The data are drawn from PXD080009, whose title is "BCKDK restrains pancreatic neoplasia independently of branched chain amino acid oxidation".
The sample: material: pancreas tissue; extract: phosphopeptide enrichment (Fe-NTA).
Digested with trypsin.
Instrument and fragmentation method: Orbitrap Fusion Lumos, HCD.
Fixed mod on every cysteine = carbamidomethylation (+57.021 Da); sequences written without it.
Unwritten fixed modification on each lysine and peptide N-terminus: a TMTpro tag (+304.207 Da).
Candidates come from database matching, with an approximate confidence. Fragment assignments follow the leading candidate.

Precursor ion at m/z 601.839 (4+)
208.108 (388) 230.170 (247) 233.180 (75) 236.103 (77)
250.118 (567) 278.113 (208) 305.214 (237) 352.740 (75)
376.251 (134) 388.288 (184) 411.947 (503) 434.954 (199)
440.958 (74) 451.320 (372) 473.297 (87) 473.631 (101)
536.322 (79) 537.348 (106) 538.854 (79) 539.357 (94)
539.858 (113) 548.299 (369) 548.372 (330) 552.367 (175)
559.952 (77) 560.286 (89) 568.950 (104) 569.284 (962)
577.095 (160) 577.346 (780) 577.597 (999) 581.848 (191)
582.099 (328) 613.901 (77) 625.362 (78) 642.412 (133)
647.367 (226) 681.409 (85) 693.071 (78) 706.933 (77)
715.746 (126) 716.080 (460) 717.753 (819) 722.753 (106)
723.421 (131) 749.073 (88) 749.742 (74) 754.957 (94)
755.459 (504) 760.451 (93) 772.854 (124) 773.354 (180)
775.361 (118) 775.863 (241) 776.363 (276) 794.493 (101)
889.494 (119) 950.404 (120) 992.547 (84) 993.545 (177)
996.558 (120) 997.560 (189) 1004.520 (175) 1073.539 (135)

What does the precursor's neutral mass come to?
Take the m/z, subtract 1.00728, multiply what remains by 4, and you get 2403.327 Da.

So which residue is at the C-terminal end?
It is lysine (K).

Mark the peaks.
451.320 is y1, 548.372 is y2, 352.740 is y3++, 411.947 is y5+++, 376.251 is b1, 548.299 is b3, 647.367 is b4, 760.451 is b5, 889.494 is b6, 1004.520 is b7, 1073.539 is b8-H3PO4, 577.346 is precursor-H3PO4++++, 305.214 is cleaved tag, 577.597 is precursor-H3PO4++++ isotope

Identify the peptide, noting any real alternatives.
AGDVLEDS[+79.9663]PKRPK, probability 99%

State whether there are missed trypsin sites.
1: after K10.

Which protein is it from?
Hepatoma-derived growth factor (Hdgf, P51859), residues 158 to 170.

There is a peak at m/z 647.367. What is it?
That's b4 at m/z 647.367, in other words the first 4 residues (AGDV), charge 1+.

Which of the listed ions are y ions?
y1, y2, y3 and y5.